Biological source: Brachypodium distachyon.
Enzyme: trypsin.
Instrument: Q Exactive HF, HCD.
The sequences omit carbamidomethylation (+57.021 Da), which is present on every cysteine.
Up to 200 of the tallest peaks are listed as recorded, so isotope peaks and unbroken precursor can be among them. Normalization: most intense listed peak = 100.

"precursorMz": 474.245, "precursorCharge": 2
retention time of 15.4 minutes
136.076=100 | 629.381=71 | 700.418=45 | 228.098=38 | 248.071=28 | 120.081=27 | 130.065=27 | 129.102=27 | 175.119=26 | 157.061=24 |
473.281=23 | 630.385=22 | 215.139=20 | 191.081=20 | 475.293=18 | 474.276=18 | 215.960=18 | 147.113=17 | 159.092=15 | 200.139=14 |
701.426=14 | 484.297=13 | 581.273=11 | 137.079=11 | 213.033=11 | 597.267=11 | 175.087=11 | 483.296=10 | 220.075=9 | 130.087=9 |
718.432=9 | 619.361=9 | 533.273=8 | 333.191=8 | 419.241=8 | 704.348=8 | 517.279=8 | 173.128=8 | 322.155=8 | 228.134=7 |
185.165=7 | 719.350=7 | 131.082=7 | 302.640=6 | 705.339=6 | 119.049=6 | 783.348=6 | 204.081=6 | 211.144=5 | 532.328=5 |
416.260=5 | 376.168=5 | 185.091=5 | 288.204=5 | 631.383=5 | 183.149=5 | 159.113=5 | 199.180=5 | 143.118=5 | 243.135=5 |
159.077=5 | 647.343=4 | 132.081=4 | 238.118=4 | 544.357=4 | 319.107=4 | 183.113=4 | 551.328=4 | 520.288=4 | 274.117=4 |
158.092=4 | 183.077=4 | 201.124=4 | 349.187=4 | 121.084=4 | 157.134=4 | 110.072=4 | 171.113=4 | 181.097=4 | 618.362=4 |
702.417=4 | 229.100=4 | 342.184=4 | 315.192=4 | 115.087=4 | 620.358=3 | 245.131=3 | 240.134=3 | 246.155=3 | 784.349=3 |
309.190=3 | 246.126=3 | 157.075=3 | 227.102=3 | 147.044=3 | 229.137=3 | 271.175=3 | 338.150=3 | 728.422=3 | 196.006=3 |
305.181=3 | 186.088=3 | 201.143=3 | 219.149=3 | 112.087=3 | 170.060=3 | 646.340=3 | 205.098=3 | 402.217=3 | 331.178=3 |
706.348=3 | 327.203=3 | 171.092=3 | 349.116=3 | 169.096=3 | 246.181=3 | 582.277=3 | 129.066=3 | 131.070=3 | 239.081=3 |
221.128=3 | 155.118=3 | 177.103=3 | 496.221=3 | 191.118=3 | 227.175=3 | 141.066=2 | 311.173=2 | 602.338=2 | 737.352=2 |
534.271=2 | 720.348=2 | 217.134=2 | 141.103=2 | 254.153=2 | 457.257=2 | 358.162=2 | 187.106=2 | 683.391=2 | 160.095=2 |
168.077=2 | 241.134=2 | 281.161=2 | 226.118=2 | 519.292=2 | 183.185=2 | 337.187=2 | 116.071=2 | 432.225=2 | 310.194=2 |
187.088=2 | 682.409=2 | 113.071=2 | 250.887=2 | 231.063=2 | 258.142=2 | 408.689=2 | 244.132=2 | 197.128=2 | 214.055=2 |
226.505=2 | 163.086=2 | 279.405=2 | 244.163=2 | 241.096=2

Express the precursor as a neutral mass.
946.475 Da, i.e. (m/z − 1.00728) × 2.

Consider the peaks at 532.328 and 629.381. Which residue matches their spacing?
The residue mass of proline (P) is 97.053, which matches the gap of 97.053.

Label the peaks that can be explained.
175.119 y1 | 288.204 y2 | 419.241 y3 | 532.328 y4 | 629.381 y5 | 315.192 y5^2 | 700.418 y6 | 248.071 b2 | 319.107 b3 | 158.092 y1-17 | 271.175 y2-17 | 402.217 y3-17 | 683.391 y6-17 | 220.075 a2 | 342.184 internal PLM | 112.087 imm(R-17) | 630.385 y5 M+1 | 631.383 y5 M+2 | 701.426 y6 M+1

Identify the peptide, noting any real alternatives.
SCAPLMLR
Match confidence: almost certain, 98%
Other contenders: none

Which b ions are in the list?
b2 and b3.